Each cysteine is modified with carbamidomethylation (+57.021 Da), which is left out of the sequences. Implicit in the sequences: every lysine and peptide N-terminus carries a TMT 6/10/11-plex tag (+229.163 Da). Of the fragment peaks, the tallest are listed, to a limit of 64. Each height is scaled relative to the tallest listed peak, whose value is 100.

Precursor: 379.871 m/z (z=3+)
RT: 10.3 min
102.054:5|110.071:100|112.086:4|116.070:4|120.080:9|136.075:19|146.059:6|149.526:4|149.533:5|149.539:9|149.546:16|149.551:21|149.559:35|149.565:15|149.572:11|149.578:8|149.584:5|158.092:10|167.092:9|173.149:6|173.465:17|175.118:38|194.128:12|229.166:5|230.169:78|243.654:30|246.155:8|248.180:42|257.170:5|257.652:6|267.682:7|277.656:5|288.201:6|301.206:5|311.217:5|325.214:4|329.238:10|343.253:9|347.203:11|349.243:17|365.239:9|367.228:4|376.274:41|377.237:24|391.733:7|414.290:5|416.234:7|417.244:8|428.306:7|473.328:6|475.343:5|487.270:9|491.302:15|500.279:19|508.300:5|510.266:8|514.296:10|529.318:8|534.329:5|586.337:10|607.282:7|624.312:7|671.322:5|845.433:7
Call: FHNYTAR
ID confidence: near certain
Molecular formula: C49[13C]4H77N14[15N]O13
Monoisotopic mass: 1136.5930 Da
Share of listed intensity explained: 42%
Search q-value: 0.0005
Species: Chaetomium thermophilum
Measured neutral mass: 1136.591 Da
Order not fixed by the main ion series: none
Fragment matches: 175.118 [y1], 246.155 [y2], 347.203 [y3], 510.266 [y4], 624.312 [y5], 377.237 [b1], 514.296 [b2], 257.652 [b2^2], 158.092 [y1-NH3], 607.282 [y5-NH3], 349.243 [a1], 110.071 [H immonium], 112.086 [R-NH3 immonium], 120.080 [F immonium], 136.075 [Y immonium], 230.169 [tag ion]

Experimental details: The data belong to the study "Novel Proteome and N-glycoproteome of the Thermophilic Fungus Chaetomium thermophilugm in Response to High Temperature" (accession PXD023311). Biological source: Thermochaetoides thermophila. Experimental condition: strain: CGMCC 3.17990; material: mycelium; medium: CCM medium; time: 3 days growth; temperature: 30, 50 and 55 °C mixed in one TMT set; fraction: 7. Digestion: trypsin. Which instrument and fragmentation? Q Exactive Plus and HCD.